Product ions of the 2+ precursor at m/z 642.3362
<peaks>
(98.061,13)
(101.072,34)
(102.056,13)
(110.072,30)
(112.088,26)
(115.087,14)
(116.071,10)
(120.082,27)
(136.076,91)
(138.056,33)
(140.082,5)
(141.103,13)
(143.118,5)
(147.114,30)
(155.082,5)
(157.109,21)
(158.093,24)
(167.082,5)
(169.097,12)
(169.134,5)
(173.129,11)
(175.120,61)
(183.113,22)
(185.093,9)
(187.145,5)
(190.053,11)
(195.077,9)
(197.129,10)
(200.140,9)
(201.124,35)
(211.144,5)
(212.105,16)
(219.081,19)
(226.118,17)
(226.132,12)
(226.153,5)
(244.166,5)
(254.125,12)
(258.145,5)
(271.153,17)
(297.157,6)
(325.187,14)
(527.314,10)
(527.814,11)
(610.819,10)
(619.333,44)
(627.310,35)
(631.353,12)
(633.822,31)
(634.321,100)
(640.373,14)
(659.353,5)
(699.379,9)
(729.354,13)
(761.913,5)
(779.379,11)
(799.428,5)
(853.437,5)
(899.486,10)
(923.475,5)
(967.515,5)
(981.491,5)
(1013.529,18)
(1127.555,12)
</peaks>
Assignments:
ion	m/z
y1	175.120
y6	659.353
y9	1013.529
y10	1127.555
b2	271.153
b7	853.437
b8	981.491
y1-18	157.109
y1-17	158.093
b2-17	254.125
precursor-17^2	633.822
immonium Q	101.072
immonium R-17	112.088
Best match: RNPAWS[Formyl]LQAGR (85%) / anything else (15%)
Molecular formula: C55H86N20O16
Precursor mass error: +3.7 ppm
Backbone bonds with an ion: 6 of 10
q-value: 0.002
Measured neutral mass: 1282.658 Da

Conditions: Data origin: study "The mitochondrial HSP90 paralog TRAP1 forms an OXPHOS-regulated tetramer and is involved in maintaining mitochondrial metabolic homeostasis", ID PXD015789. Origin (species): Homo sapiens. Conditions of this sample: strain: HEK293T; material: mitochondrial lysate pull-down; treatment: bait: TRAP1 E115A/R402A (low ATPase). Cleavage enzyme: trypsin. Spectra were recorded on Q Exactive using HCD fragmentation.